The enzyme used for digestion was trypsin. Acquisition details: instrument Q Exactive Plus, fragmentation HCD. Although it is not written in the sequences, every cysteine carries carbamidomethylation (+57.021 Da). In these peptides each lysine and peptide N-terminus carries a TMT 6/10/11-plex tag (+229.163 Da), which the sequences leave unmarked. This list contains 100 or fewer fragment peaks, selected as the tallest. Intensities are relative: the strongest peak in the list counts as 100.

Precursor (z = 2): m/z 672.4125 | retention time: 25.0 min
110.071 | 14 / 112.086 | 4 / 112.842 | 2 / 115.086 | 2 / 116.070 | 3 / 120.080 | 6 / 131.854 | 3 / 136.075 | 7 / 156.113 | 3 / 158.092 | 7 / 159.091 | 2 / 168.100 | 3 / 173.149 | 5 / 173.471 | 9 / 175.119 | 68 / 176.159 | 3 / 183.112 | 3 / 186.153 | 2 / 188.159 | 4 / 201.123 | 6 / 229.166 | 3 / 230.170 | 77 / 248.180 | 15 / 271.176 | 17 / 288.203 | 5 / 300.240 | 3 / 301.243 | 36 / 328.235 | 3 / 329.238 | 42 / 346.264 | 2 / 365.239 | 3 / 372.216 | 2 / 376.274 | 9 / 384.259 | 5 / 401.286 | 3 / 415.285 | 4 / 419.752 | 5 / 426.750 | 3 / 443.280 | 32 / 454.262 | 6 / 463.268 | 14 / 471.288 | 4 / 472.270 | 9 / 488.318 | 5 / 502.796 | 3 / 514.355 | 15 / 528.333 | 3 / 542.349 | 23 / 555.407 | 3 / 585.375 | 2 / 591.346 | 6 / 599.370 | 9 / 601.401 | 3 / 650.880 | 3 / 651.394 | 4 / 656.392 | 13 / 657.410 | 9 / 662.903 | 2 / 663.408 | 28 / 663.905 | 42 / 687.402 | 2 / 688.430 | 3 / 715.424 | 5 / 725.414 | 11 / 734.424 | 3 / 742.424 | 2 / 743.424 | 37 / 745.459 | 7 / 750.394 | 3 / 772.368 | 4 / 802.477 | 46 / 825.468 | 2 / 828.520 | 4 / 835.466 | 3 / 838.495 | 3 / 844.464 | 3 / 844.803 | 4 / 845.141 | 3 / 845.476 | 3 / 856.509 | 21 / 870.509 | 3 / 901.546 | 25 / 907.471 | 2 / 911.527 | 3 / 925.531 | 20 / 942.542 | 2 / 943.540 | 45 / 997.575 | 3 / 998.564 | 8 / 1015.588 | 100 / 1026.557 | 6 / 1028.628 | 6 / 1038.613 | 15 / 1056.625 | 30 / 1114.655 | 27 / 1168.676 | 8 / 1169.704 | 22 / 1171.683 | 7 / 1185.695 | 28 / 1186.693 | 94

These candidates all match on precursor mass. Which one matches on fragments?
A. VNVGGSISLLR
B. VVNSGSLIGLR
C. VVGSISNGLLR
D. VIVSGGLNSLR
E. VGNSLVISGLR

A; VNVGGSISLLR.

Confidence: 99%
Explained peaks: 175.119 [y1], 288.203 [y2], 401.286 [y3], 488.318 [y4], 601.401 [y5], 688.430 [y6], 745.459 [y7], 802.477 [y8], 901.546 [y9], 1015.588 [y10], 329.238 [b1], 443.280 [b2], 542.349 [b3], 599.370 [b4], 656.392 [b5], 743.424 [b6], 856.509 [b7], 943.540 [b8], 1056.625 [b9], 1169.704 [b10], 158.092 [y1-NH3], 271.176 [y2-NH3], 384.259 [y3-NH3], 471.288 [y4-NH3], 997.575 [y10-H2O], 998.564 [y10-NH3], 725.414 [b6-H2O], 838.495 [b7-H2O], 925.531 [b8-H2O], 1038.613 [b9-H2O], 301.243 [a1], 415.285 [a2], 514.355 [a3], 1028.628 [a9], 663.408 [p-H2O++], 663.905 [p-NH3++], 183.112 [internal-SI-H2O], 201.123 [internal-SI], 112.086 [Imm-R-NH3], 230.170 [intact tag]